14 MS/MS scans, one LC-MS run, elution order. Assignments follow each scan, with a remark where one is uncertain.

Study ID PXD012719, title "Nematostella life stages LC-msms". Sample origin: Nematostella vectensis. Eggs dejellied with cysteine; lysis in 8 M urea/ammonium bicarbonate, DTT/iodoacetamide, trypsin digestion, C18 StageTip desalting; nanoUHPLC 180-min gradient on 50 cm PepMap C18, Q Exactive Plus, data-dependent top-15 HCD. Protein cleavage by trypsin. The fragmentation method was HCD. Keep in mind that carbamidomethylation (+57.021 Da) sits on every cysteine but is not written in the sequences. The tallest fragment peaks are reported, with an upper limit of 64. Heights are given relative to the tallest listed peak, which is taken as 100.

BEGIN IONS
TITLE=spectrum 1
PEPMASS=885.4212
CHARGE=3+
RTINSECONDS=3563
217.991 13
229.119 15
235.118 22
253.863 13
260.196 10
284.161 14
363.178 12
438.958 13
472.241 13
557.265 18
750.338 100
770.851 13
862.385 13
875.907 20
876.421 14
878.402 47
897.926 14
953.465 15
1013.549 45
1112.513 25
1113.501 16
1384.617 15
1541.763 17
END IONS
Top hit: LGTSDRGAEGVVEGVN(deam)PHQPGYEER
Certainty: 30%
Alternatives: LGTSDRGAEGVVEGVNPHQPGYEER via the M+1 peak, probability 25%
A deamidated peptide is hard to tell from a heavier isotope of the unmodified one.
Fragment annotation (best match): y6+ 750.338, y7+ 878.402, y9+ 1112.513, y16-NH3++ 875.907, int(PHQ) 363.178

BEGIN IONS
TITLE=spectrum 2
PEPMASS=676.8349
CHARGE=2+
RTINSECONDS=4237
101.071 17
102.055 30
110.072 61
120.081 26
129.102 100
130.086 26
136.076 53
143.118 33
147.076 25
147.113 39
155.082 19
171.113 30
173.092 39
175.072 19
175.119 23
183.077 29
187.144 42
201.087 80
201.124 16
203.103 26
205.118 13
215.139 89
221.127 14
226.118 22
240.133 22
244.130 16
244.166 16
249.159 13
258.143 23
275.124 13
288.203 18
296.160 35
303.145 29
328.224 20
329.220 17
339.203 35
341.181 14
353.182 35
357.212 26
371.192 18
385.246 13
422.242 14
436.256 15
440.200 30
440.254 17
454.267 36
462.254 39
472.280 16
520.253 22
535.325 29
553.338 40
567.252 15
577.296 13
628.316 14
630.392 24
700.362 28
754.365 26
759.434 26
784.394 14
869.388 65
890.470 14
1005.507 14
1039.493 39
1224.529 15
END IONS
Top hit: EALGIDSNIHHF
Certainty: 99%
Error: +2.4 ppm | Matched intensity: 31% | Source protein: Death domain-containing protein (NEMVEDRAFT_v1g237924, A7RFT1) | Position in protein: 49-60 | Order not fixed by the main ion series: E1-A2, S7-I9, H11-F12
Fragment annotation: y2+ 303.145, y3+ 440.200, y6+ 754.365, y7+ 869.388, y9+ 1039.493, y9++ 520.253, b2+ 201.087, b4+ 371.192, b2-H2O+ 183.077, b3-H2O+ 296.160, b4-H2O+ 353.182, a1+ 102.055, a2+ 173.092, immonium H 110.072, immonium F 120.081

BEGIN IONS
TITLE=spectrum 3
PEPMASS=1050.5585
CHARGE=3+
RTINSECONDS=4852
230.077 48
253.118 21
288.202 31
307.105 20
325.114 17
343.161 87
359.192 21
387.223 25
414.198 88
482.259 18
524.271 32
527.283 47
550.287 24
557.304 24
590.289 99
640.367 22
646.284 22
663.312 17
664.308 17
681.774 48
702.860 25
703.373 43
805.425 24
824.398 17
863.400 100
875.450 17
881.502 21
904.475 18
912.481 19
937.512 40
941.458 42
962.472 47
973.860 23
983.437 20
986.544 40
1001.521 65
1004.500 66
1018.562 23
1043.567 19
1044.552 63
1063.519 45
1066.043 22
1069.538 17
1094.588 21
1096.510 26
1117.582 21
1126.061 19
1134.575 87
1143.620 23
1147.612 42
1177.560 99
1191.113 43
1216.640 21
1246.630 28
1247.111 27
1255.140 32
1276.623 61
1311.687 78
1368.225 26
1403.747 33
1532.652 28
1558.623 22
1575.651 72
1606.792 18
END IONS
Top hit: NDIALLQLHEPVKASDKVNTVCLPSSGSR via the M+1 peak
Certainty: 99%
Matched intensity: 61% | Source protein: Peptidase S1 domain-containing protein (NEMVEDRAFT_v1g105779, A7S5Y0) | Position in protein: 90-118 | Order not fixed by the main ion series: N1-D2, P11-A14, S15-D16, P24-R29
Fragment annotation: y6+ 590.289, y7+ 703.373, y8+ 863.400, y9+ 962.472, y10+ 1063.519, y11+ 1177.560, y12+ 1276.623, y13++ 702.860, y15+ 1606.792, y19++ 1001.521, y20++ 1066.043, y21++ 1134.575, y22++ 1191.113, y23++ 1255.140, y24++ 1311.687, y25++ 1368.225, y26++ 1403.747, y27+++ 973.860, b2+ 230.077, b3+ 343.161, b4+ 414.198, b5+ 527.283, b6+ 640.367, b8+ 881.502, b9+ 1018.562, b10+ 1147.612, b18++ 986.544, b19++ 1043.567, b21++ 1143.620, y21-NH3++ 1126.061, y23-NH3++ 1246.630

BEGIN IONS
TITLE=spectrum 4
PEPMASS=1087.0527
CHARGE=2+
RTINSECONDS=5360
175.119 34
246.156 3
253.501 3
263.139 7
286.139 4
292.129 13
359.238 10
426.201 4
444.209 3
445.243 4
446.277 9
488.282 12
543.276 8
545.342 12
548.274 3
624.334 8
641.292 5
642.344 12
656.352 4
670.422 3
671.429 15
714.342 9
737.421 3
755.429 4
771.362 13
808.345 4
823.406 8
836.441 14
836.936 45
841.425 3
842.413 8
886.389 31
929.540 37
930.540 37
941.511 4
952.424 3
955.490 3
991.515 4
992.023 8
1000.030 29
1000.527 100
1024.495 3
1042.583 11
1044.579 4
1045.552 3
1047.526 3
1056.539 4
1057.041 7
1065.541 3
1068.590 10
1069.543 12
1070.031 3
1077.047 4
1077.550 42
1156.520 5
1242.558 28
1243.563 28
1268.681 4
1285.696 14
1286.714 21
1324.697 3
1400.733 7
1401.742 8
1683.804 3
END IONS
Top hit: GDLVDRDDQIDALKEELAR via the M+2 peak
Certainty: 99%
Matched intensity: 68% | Source protein: Uncharacterized protein (NEMVEDRAFT_v1g246748, A7SQE6) | Position in protein: 227-245 | Order not fixed by the main ion series: G1-D2, V4-D5, R6-D7, Q9-I10, A12-E15
Fragment annotation: y1+ 175.119, y2+ 246.156, y3+ 359.238, y4+ 488.282, y8+ 929.540, y9+ 1044.579, y11+ 1285.696, y12+ 1400.733, y14++ 836.441, y17++ 1000.030, b3+ 286.139, b7+ 771.362, b8+ 886.389, b11+ 1242.558, b15+ 1683.804, b15++ 842.413, y11-NH3+ 1268.681, y17-NH3++ 991.515, parent-H2O++ 1077.047, y14++ isotope 836.936, y8+ isotope 930.540, y17-NH3++ isotope 992.023, y17++ isotope 1000.527, parent-H2O++ isotope 1077.550, b11+ isotope 1243.563, y12+ isotope 1401.742

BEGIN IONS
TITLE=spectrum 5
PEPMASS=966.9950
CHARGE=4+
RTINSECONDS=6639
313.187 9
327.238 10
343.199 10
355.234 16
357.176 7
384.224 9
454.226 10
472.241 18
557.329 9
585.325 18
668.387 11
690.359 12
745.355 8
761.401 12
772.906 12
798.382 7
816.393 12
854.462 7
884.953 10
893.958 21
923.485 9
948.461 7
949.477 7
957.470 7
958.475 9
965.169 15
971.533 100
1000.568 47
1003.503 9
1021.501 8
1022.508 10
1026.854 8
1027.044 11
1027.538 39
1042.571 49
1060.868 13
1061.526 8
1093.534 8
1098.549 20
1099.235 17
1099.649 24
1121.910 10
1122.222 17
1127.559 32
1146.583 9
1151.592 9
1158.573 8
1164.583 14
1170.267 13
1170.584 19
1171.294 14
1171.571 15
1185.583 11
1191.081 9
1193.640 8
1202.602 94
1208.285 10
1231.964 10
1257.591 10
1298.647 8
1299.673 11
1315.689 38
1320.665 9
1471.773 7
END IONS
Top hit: AVALQSN(deam)TWYDQTGFKPAAYISDHVVPEASKDLLK via the M+1 peak
Certainty: 45%
Alternatives: AVALQSNTWYDQTGFKPAAYISDHVVPEASKDLLK via the M+2 peak, probability 25%; AVALQSNTWYDQ(deam)TGFKPAAYISDHVVPEASKDLLK via the M+1 peak, probability 10%; AVALQ(deam)SNTWYDQTGFKPAAYISDHVVPEASKDLLK via the M+1 peak, probability 5%
A deamidated peptide is hard to tell from a heavier isotope of the unmodified one.
Source protein: PB1 domain-containing protein (NEMVEDRAFT_v1g243127, A7S631) | Position in protein: 213-247
Fragment annotation (best match): y9+ 1000.568, y10+ 1099.649, y12++ 668.387, y19++ 1027.044, y27+++ 1026.854, y31+++ 1170.584, y32+++ 1208.285, y33+++ 1231.964, b4+ 355.234, b32+++ 1164.583, a4+ 327.238, y19++ isotope 1027.538

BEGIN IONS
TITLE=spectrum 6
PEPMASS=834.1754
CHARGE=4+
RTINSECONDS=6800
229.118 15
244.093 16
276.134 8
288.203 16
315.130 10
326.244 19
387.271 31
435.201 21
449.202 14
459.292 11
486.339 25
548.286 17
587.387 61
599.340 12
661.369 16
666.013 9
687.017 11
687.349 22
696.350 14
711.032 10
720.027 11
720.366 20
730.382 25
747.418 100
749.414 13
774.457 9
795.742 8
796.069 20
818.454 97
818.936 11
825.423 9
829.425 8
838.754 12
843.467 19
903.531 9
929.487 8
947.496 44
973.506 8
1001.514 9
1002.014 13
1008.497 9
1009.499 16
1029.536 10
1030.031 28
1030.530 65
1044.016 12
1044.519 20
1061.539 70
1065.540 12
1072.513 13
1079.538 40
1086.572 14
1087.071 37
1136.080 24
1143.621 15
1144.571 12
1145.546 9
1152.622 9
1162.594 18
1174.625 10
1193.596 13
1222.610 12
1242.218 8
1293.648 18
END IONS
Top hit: KIEEVMIGEDKLIHFSGCALNEACTVVIR via the M+2 peak
Certainty: 99%
Matched intensity: 63% | Order not fixed by the main ion series: K1-V5, G8-E9, D10-K11, L12-C18, I28-R29
Fragment annotation: y2+ 288.203, y3+ 387.271, y4+ 486.339, y5+ 587.387, y6+ 747.418, y7+ 818.454, y8+ 947.496, y9+ 1061.539, y10+ 1174.625, y18++ 1030.530, y18+++ 687.349, b5+ 599.340, b6+ 730.382, b7+ 843.467, b9+ 1029.536, b18++ 1044.016, b18+++ 696.350, b19++ 1079.538, b19+++ 720.027, b20++ 1136.080, b21+++ 795.742, b22+++ 838.754, y8-H2O+ 929.487, y9-NH3+ 1044.519, parent-NH3++++ 829.425, int(EV) 229.118, int(NE) 244.093, int(NEA) 315.130, b19+++ isotope 720.366

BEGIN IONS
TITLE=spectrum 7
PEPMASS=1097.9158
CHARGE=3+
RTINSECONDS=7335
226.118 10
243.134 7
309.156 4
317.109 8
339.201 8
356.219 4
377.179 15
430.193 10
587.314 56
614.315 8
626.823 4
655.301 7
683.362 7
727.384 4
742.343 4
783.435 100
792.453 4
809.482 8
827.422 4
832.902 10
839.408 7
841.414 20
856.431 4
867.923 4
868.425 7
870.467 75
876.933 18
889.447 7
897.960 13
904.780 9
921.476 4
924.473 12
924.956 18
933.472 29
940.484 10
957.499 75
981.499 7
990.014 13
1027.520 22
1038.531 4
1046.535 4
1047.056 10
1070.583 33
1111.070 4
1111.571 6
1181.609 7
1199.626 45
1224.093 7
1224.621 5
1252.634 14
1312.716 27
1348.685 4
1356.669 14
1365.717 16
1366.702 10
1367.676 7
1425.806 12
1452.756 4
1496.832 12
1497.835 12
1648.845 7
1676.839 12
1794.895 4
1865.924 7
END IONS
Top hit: IITHPTYNSPQLSNDIALIELSSPVPLSDR via the M+1 peak
Certainty: 99%
Matched intensity: 82% | Source protein: Peptidase S1 domain-containing protein (NEMVEDRAFT_v1g170524, A7SGX1) | Position in protein: 88-117 | Order not fixed by the main ion series: I1-N8, P10-Q11, N14-D15, P24-V25, P26-L27, S28-R30
Fragment annotation: y3+ 377.179, y5+ 587.314, y7+ 783.435, y8+ 870.467, y9+ 957.499, y10+ 1070.583, y11+ 1199.626, y12+ 1312.716, y13+ 1425.806, y14+ 1496.832, b8+ 940.484, b9+ 1027.520, b11+ 1252.634, b11++ 626.823, b12+ 1365.717, b12++ 683.362, b13+ 1452.756, b15++ 841.414, b16+ 1794.895, b16++ 897.960, b17+ 1865.924, b17++ 933.472, b18++ 990.014, b20++ 1111.070, y11-H2O+ 1181.609, y23-NH3++ 1224.621, b12-NH3+ 1348.685, b15-NH3++ 832.902, b16-NH3++ 889.447, b17-H2O++ 924.473, b17-NH3++ 924.956, b18-NH3++ 981.499, int(PQ) 226.118, int(IE) 243.134, int(SND) 317.109, int(PQL) 339.201, int(LIE) 356.219, int(LSND) 430.193, int(PQLSND) 655.301, b20++ isotope 1111.571, y14+ isotope 1497.835

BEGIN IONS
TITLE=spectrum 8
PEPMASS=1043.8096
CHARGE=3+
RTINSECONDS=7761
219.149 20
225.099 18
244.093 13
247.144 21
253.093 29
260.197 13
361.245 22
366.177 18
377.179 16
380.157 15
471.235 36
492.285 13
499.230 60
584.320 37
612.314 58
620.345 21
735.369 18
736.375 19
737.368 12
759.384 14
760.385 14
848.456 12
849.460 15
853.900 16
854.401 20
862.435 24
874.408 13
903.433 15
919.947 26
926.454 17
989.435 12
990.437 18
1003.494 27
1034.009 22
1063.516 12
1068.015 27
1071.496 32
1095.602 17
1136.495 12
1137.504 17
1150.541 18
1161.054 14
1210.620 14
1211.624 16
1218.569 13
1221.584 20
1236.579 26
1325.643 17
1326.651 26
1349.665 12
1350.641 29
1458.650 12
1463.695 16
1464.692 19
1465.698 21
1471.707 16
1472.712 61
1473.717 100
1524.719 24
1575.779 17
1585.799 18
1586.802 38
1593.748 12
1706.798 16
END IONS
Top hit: VNYDDSNWESLVNELEASHTTFTVSDR via the M+1 peak
Certainty: 65%
Alternatives: VNYDDSN(deam)WESLVNELEASHTTFTVSDR, probability 20%
A deamidated peptide is hard to tell from a heavier isotope of the unmodified one.
Source protein: Aminopeptidase (NEMVEDRAFT_v1g179195, A7RL33) | Position in protein: 623-649
Fragment annotation (best match): y8+ 926.454, y9+ 1063.516, y10+ 1150.541, y11+ 1221.584, y12+ 1350.641, y13+ 1463.695, y15+ 1706.798, y15++ 853.900, y16++ 903.433, y18++ 1003.494, y19++ 1068.015, y20++ 1161.054, b3+ 377.179, y15++ isotope 854.401, y13+ isotope 1464.692, y13+ 2nd isotope 1465.698

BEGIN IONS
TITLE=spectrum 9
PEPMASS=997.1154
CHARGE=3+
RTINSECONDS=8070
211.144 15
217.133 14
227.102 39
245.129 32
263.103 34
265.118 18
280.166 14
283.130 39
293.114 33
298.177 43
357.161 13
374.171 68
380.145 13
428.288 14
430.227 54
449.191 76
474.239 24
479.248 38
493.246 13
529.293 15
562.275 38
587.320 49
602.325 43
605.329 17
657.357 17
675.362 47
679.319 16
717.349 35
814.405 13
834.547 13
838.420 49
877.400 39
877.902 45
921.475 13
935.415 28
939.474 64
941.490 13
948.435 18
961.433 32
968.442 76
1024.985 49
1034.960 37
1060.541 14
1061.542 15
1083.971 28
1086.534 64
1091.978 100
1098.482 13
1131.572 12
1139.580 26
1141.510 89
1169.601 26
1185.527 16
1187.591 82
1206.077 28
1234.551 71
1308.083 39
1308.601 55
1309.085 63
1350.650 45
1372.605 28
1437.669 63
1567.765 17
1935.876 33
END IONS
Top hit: FPEFWVNAEDFNPMRFEDDEQVAR via the M+1 peak
Certainty: 90%
Matched intensity: 28% | Source protein: Uncharacterized protein (NEMVEDRAFT_v1g124567, A7SNA0) | Position in protein: 289-312 | Order not fixed by the main ion series: F1-P2, A8-D10, F11-D18, E20-R24
Fragment annotation: y5+ 602.325, y6+ 717.349, y14++ 877.400, y17++ 1034.960, y18++ 1091.978, y19++ 1141.510, y20++ 1234.551, y21++ 1308.083, y22++ 1372.605, b2+ 245.129, b3+ 374.171, a2+ 217.133, y14++ isotope 877.902

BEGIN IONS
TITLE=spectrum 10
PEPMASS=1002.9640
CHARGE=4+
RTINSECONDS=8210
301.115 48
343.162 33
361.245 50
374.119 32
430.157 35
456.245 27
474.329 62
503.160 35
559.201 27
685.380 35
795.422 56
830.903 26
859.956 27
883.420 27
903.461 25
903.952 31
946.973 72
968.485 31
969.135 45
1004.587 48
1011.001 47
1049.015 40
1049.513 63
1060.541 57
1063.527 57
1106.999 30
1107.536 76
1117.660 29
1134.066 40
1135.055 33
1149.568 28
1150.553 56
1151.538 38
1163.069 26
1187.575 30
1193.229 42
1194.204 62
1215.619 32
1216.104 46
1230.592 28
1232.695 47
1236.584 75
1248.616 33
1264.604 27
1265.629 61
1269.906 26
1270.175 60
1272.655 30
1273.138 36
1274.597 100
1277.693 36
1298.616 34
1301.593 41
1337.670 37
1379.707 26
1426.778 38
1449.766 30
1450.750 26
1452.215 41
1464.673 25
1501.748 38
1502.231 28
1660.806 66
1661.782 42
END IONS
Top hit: NADEEEMWVTEKDYFVQSTDYGHDLNTAMILLTK via the M+2 peak
Certainty: 99%
Matched intensity: 45% | Source protein: Spectrin beta chain (NEMVEDRAFT_v1g165235, A7S1C0) | Position in protein: 619-652 | Order not fixed by the main ion series: N1-A2, E6-M7, T10-D13, T19-D20, N26-I30, L32-K34
Fragment annotation: y3+ 361.245, y4+ 474.329, y9+ 1004.587, y10+ 1117.660, y11+ 1232.695, y12++ 685.380, y13+ 1426.778, y14++ 795.422, y16++ 903.461, y17++ 946.973, y18++ 1011.001, y19++ 1060.541, y20++ 1134.066, y21++ 1215.619, y25++ 1452.215, y25+++ 968.485, y26++ 1501.748, y27+++ 1063.527, y30+++ 1193.229, y32+++ 1274.597, b3+ 301.115, b4+ 430.157, b5+ 559.201, y22-NH3++ 1264.604, int(DLN) 343.162, int(DEE) 374.119, int(DEEE) 503.160

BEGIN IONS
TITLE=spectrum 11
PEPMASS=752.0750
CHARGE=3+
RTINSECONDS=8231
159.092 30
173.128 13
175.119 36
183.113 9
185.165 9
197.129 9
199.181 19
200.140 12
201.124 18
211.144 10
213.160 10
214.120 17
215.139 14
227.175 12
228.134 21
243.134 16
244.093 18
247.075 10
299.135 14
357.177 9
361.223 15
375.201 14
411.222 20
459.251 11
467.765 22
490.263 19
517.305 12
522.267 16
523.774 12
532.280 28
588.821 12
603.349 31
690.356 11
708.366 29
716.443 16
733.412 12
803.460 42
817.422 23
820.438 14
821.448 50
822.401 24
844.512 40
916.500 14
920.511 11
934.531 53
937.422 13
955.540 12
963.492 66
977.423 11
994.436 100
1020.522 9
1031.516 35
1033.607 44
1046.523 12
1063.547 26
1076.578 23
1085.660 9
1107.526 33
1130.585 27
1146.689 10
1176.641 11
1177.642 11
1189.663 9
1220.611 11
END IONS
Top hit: QVTHQINLELICSILESVR via the M+2 peak
Certainty: 99%
Matched intensity: 41% | Source protein: Nuclear pore complex protein Nup155 (NEMVEDRAFT_v1g142315, A7T1X3) | Position in protein: 138-156 | Order not fixed by the main ion series: Q1-V2, T3-N7, S17-V18
Fragment annotation: y1+ 175.119, y3+ 361.223, y4+ 490.263, y5+ 603.349, y6+ 716.443, y7+ 803.460, y8+ 963.492, y9+ 1076.578, y10+ 1189.663, b2+ 228.134, b7++ 411.222, b8++ 467.765, b9+ 1063.547, b9++ 532.280, b10+ 1176.641, b10++ 588.821, y14-NH3++ 821.448, b6-NH3+ 690.356, b8-H2O+ 916.500, b8-NH3++ 459.251, b9-NH3+ 1046.523, b9-NH3++ 523.774, a2+ 200.140, int(NLE) 357.177, b10+ isotope 1177.642

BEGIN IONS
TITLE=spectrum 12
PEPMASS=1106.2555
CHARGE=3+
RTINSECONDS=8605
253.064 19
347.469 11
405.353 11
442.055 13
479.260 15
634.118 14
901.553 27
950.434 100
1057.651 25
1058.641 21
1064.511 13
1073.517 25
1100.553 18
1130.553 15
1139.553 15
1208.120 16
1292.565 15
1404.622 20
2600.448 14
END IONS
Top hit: RMEETGTELDELLEEEKLIGVPLLVFANK via the M+1 peak
Certainty: 60%
Fragment annotation: y4+ 479.260, y8+ 901.553, y10+ 1057.651, b12+ 1404.622, b18++ 1073.517, b21++ 1208.120, b18-H2O++ 1064.511

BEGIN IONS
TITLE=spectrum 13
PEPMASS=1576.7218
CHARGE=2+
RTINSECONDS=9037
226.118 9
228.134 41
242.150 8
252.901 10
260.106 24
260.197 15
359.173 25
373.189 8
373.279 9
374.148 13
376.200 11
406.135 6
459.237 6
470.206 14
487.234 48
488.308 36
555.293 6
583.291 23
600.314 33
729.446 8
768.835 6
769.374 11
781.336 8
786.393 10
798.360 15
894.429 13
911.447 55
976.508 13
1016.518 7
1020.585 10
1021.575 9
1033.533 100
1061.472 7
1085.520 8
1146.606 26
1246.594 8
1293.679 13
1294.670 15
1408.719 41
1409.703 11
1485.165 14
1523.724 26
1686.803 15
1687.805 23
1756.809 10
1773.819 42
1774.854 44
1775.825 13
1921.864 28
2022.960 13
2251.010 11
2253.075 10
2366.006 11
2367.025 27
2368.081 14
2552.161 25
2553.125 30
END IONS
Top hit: LNMQIWDNDTFSYDDFLGSCQLDLIK via the M+1 peak
Certainty: 55%
Alternatives: LNMQIWDN(deam)DTFSYDDFLGSCQLDLIK, probability 45%
A deamidated peptide is hard to tell from a heavier isotope of the unmodified one.
Source protein: C2 domain-containing protein (NEMVEDRAFT_v1g98802, A7RZG6) | Position in protein: 1694-1719
Fragment annotation (best match): y2+ 260.197, y3+ 373.279, y4+ 488.308, y6+ 729.446, y8+ 976.508, y9+ 1033.533, y10+ 1146.606, y11+ 1293.679, y12+ 1408.719, y13+ 1523.724, y14+ 1686.803, y15+ 1773.819, y19+ 2251.010, y20+ 2366.006, y21+ 2552.161, b2+ 228.134, b3+ 359.173, b4+ 487.234, b5+ 600.314, b6+ 786.393, y9-NH3+ 1016.518, y15-NH3+ 1756.809, b4-NH3+ 470.206, b5-NH3+ 583.291, b6-NH3+ 769.374, a4+ 459.237, int(QI) 242.150, int(MQ) 260.106, int(MQI) 373.189, int(NMQ) 374.148, y14+ isotope 1687.805, y20+ isotope 2367.025

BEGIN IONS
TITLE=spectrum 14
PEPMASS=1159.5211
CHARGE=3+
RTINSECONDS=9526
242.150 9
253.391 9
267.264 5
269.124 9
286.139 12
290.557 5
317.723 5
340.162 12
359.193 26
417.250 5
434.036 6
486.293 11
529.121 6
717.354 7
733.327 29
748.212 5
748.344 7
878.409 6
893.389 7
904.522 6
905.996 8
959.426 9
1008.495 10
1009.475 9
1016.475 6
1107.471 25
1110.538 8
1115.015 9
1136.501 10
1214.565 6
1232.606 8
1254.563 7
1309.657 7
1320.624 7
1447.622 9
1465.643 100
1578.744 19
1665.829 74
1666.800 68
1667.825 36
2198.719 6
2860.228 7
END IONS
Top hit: DIGVTDFESYSCAPGN(deam)ALLPDFFLDEAGDPDK
Certainty: 35%
Alternatives: DIGVTDFESYSCAPGNALLPDFFLDEAGDPDK via the M+1 peak, probability 25%
A deamidated peptide is hard to tell from a heavier isotope of the unmodified one.
Fragment annotation (best match): y3+ 359.193, y9+ 959.426, y13+ 1465.643, y13++ 733.327, y14+ 1578.744, y19++ 1016.475, b3+ 286.139, b7+ 748.344, y13-H2O+ 1447.622